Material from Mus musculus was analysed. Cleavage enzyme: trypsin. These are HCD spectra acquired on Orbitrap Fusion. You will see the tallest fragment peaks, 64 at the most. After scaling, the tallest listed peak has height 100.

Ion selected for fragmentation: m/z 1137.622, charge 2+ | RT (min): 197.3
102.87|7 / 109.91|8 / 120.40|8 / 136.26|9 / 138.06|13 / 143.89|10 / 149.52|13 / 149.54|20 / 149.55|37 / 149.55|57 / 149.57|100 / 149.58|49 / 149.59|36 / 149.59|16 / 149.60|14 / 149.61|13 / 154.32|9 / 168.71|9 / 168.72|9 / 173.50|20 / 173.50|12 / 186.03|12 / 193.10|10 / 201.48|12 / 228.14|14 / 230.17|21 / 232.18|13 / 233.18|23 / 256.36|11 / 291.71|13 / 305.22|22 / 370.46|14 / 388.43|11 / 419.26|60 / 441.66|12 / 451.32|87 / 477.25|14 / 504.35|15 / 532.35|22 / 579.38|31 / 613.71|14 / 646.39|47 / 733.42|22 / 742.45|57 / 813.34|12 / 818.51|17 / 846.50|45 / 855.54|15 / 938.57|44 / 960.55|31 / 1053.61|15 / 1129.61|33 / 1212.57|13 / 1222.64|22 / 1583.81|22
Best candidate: (tmtpro)-NINSINFDNPVYQK(tmtpro) (confident)
Calculated monoisotopic mass: 2273.2301 Da
Bond coverage: 11 of 13
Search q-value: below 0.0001
Protein's organism: Mus musculus
Order not fixed by the main ion series: F7-D8, P10-V11
Peaks accounted for:
| m/z | ion |
|---|---|
| 305.22 | whole tag |
| 419.26 | b_1 |
| 451.32 | y_1 |
| 504.35 | a_2 |
| 532.35 | b_2 |
| 579.38 | y_2 |
| 646.39 | b_3 |
| 733.42 | b_4 |
| 742.45 | y_3 |
| 818.51 | a_5 |
| 846.50 | b_5 |
| 938.57 | y_5 |
| 960.55 | b_6 |
| 1222.64 | b_8 |